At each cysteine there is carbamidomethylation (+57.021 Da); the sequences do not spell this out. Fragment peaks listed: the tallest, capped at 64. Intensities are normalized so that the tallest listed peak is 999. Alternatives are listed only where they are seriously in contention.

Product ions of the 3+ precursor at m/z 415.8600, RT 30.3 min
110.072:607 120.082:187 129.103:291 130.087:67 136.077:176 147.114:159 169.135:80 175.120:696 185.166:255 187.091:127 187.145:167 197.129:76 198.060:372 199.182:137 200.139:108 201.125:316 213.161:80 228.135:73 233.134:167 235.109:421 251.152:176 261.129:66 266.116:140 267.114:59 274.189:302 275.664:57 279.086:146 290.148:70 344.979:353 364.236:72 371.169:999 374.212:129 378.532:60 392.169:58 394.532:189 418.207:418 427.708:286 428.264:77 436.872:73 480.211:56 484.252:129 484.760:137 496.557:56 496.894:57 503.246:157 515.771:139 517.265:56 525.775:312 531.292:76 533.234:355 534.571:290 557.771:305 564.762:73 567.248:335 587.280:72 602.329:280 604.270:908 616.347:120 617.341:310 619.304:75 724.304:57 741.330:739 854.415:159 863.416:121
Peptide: MM(ox)LIHADQDR
Conf.: fair, 70%
Not ruled out: M(ox)MLIHADQDR (speculative, 20%)
Measured neutral mass: 1244.558 Da
Fragment annotation (first sequence): Imm-H (110.072), y1 (175.120), M(ox)L-CO internal (233.134), IH internal (251.152), M(ox)L internal (261.129), b2 (279.086), y2 (290.148), LIH internal (364.236), y6^2 (371.169), M(ox)LI internal (374.212), b3 (392.169), parent-CH4SO^3 (394.532), y3 (418.207), y7^2 (427.708), y8^2 (484.252), y9-CH4SO^2 (525.775), y4 (533.234), y9^2 (557.771), y5 (604.270), y6-NH3 (724.304), y6 (741.330), y7 (854.415)

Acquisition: The biological source of the sample is Homo sapiens. Fragmentation: HCD.